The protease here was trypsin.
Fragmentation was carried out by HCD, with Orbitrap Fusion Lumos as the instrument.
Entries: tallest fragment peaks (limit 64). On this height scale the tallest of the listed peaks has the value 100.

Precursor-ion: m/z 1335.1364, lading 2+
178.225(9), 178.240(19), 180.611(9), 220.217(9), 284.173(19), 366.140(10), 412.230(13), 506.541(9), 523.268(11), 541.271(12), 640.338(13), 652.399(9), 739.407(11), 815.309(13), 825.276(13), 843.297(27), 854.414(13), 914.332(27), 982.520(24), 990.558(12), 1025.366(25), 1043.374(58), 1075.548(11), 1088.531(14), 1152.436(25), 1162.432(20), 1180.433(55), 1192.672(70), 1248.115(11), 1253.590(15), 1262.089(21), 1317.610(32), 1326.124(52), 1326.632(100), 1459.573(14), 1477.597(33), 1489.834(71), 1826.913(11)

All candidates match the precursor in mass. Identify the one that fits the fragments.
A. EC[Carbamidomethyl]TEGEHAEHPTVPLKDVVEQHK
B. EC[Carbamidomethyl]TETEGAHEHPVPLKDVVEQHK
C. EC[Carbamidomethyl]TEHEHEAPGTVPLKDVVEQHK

Answer: A
Match counts for b and y ions: 15 for A, 10 for B and 10 for C.

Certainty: 99%
Peak annotations: 284.173 y2+ | 412.230 y3+ | 541.271 y4+ | 640.338 y5+ | 739.407 y6+ | 982.520 y8+ | 1192.672 y10+ | 1489.834 y13+ | 1075.548 y19++ | 843.297 b7+ | 914.332 b8+ | 1043.374 b9+ | 1180.433 b10+ | 1477.597 b13+ | 1262.089 b22++ | 523.268 y4-H2O+ | 825.276 b7-H2O+ | 1025.366 b9-H2O+ | 1162.432 b10-H2O+ | 1459.573 b13-H2O+ | 1152.436 a10+ | 1326.124 parent-H2O++ | 1326.632 parent-NH3++ | 652.399 int(PLKDVV)